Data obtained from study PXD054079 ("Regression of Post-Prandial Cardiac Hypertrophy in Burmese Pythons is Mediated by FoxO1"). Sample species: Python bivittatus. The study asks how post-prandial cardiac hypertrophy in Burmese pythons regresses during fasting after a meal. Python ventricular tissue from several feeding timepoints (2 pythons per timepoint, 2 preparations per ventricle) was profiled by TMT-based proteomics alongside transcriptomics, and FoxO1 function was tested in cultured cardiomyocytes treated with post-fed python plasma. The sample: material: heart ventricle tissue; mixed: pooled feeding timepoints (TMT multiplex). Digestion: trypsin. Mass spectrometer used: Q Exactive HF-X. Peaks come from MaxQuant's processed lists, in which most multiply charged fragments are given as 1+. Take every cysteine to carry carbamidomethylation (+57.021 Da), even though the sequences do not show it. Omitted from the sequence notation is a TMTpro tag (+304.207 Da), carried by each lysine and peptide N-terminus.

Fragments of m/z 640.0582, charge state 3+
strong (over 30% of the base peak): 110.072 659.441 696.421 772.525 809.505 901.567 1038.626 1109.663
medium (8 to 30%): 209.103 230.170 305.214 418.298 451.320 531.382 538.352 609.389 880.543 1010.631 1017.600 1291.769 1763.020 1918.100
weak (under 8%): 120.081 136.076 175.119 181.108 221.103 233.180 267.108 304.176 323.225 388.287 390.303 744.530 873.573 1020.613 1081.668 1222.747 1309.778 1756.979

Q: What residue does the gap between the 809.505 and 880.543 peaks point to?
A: Difference 71.038, in line with alanine (A) (residue mass 71.037).

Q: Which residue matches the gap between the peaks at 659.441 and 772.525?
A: Observed 113.084, residue mass 113.084, matched to leucine or isoleucine (L/I).

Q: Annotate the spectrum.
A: y1 451.32 | y2 538.35 | y3 609.39 | y4 696.42 | y5 809.51 | y6 880.54 | y7 1017.60 | b1 418.30 | b2 531.38 | b3 659.44 | b4 772.53 | b5 901.57 | b6 1038.63 | b7 1109.66 | b8 1222.75 | b9 1309.78 | b6-H2O 1020.61 | b9-H2O 1291.77 | a1 390.30 | a4 744.53 | a5 873.57 | a6 1010.63 | a7 1081.67 | HA-CO internal 181.11 | HA internal 209.10 | EH internal 267.11 | Imm-H 110.07 | cleaved tag 305.21

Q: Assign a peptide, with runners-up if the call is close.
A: LLQLEHALSASK
Confidence: confident

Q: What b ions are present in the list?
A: b1, b2, b3, b4, b5, b6, b7, b8 and b9.